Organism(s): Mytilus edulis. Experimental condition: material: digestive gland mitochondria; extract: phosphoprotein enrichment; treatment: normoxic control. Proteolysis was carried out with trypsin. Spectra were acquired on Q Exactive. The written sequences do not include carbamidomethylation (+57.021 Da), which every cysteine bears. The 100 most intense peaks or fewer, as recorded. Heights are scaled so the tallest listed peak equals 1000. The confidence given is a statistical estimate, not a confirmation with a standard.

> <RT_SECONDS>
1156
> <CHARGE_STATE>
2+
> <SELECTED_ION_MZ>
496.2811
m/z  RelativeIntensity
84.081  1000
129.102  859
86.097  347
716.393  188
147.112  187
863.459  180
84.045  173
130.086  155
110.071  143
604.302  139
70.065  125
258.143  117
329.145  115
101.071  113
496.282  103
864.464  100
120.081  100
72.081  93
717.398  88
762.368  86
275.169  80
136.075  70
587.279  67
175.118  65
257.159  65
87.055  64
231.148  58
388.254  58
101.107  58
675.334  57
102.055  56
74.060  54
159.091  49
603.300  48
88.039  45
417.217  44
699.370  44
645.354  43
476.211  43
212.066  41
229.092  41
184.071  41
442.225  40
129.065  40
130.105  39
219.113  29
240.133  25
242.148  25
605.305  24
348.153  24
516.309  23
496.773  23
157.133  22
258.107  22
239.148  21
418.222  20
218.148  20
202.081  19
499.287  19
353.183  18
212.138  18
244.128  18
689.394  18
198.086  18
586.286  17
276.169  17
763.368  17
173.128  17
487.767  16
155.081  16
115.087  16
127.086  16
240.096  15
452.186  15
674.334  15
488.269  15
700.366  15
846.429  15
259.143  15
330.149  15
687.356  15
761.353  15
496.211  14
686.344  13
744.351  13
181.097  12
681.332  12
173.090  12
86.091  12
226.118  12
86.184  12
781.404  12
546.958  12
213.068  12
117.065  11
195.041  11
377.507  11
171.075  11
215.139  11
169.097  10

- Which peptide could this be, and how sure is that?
  KFAEQIQK (99%)

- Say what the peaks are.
  147.11,y(1)+
275.17,y(2)+
388.25,y(3)+
516.31,y(4)+
645.35,y(5)+
716.39,y(6)+
863.46,y(7)+
276.17,b(2)+
604.30,b(5)+
129.10,y(1)-H2O+
130.09,y(1)-NH3+
257.16,y(2)-H2O+
258.14,y(2)-NH3+
499.29,y(4)-NH3+
846.43,y(7)-NH3+
259.14,b(2)-NH3+
587.28,b(5)-NH3+
699.37,b(6)-H2O+
101.11,a(1)+
487.77,prec-NH3++
496.28,prec++
329.15,int. AEQ
348.15,int. FAE
442.23,int. AEQI
476.21,int. FAEQ
84.05,imm. E-H2O
84.08,imm. K-NH3
86.10,imm. L/I
101.07,imm. Q
102.06,imm. E
120.08,imm. F
130.11,y(1)-H2O+ isotope
330.15,int. AEQ isotope
488.27,prec-NH3++ isotope
605.31,b(5)+ isotope
717.40,y(6)+ isotope
864.46,y(7)+ isotope

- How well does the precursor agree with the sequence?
  That is an error of -2.2 ppm, since the calculated m/z is 496.2822.

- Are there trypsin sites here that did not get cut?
  Missed sites: 1, after K1.